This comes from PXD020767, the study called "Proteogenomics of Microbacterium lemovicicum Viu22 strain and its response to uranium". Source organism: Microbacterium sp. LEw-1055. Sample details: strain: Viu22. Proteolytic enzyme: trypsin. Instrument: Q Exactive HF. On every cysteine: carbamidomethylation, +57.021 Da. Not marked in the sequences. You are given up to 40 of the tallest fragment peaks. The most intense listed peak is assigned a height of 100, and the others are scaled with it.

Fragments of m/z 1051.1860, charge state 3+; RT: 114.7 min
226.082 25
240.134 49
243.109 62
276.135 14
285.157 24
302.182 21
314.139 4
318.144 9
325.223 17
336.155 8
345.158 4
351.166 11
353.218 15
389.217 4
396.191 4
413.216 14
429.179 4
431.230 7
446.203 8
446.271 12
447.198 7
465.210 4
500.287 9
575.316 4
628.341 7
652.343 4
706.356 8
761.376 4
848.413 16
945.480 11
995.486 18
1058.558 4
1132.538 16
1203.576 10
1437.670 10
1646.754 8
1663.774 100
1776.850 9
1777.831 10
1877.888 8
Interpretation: AVNQPAAIFQSFTIPESFAHFSGEEGTLR
Probability: 99%
Formula: C143H211N37O44 | Calculated mass: 3150.5411 Da | Mass error: -1.6 ppm | Cleavages seen: 14 of 28 | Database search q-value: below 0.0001 | Observed mass: 3150.536 Da | Order not shown by the fragments: A1-N3, P5-A7, I8-F12, P15-E16, S17-F18, G23-E24, G26-R29
Peak identities: 240.134 PAA internal; 243.109 NQ internal; 276.135 FQ internal; 285.157 b3; 318.144 SFT-H2O internal; 336.155 SFT internal; 353.218 PAAI internal; 389.217 IFQ internal; 396.191 b4-NH3; 413.216 b4; 446.271 y4; 500.287 PAAIF internal; 575.316 y5; 652.343 b7; 761.376 y7; 848.413 y8; 995.486 y9; 1132.538 y10; 1203.576 y11; 1437.670 y13; 1646.754 y15-NH3; 1663.774 y15; 1776.850 y16; 1877.888 y17